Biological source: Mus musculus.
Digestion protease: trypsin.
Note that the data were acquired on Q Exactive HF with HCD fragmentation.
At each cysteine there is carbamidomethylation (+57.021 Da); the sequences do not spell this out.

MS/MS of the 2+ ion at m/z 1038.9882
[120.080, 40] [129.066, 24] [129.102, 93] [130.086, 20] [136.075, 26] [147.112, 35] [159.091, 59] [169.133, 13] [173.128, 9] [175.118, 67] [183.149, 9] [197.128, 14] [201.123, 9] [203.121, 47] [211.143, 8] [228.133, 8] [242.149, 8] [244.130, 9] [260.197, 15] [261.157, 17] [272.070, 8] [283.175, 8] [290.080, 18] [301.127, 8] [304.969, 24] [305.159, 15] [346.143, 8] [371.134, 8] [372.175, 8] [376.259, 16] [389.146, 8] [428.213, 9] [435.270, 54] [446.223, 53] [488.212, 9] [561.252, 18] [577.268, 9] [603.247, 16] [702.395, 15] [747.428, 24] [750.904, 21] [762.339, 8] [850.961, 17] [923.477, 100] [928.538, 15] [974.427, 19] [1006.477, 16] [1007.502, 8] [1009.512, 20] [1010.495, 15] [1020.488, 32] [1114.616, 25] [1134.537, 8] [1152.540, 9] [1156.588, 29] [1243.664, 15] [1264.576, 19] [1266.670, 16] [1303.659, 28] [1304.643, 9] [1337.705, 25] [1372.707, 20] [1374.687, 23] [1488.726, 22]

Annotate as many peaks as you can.
mz,ion
147.11,y1
260.20,y2
747.43,y6
1009.51,y8
1156.59,y9
1303.66,y10
1374.69,y11
1488.73,y12
346.14,b3
129.10,y1-H2O
130.09,y1-NH3
203.12,a2
372.18,internal EEL
120.08,Imm-F
159.09,Imm-W

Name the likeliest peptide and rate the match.
- MVDGWNAFFFDKTEELK, 0.99

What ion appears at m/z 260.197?
The peak at m/z 260.197 is assigned to y2, which represents the last 2 residues (LK), charge 1+.

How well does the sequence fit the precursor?
From the calculated m/z, 1038.9904, an error of -2.1 ppm follows.

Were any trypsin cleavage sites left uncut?
1 skipped, after K12.

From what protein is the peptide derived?
Terminal uridylyltransferase 4 (Tut4, B2RX14), residues 1173 to 1189.